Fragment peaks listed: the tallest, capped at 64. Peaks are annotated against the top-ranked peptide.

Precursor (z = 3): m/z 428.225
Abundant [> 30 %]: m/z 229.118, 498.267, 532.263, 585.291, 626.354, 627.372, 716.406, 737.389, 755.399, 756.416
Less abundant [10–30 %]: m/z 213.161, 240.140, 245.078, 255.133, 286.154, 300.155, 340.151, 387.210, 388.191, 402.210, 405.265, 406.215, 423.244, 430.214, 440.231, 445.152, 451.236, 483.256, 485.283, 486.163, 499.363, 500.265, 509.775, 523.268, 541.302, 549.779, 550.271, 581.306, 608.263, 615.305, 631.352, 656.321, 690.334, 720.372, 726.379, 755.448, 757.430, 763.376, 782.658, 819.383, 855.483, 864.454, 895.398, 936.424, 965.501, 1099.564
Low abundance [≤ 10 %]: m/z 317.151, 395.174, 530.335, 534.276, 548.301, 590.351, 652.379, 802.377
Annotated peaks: 300.155 b3, 483.256 y8-H2O++, 498.267 y4, 549.779 y9++, 585.291 y10++, 626.354 y5, 737.389 y6-H2O, 755.399 y6, 965.501 y8-H2O
Assignment: IADEVEKFFGK
How sure: confident
Modified residues: none
Molecular formula: C60H91N13O18
Cleavages seen: 6 of 10
From protein: Chaperone protein DnaK (dnaK, A0AAC9CWC2)
Residues: 343-353
Order not fixed by the main ion series: E4-V5, F8-K11

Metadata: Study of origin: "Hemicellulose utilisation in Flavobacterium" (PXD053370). The sample derives from Flavobacterium sp. F52. Sample details: material: whole cells; medium: minimal A medium with glucose. The digest was prepared with trypsin. Spectra were acquired on Orbitrap Fusion.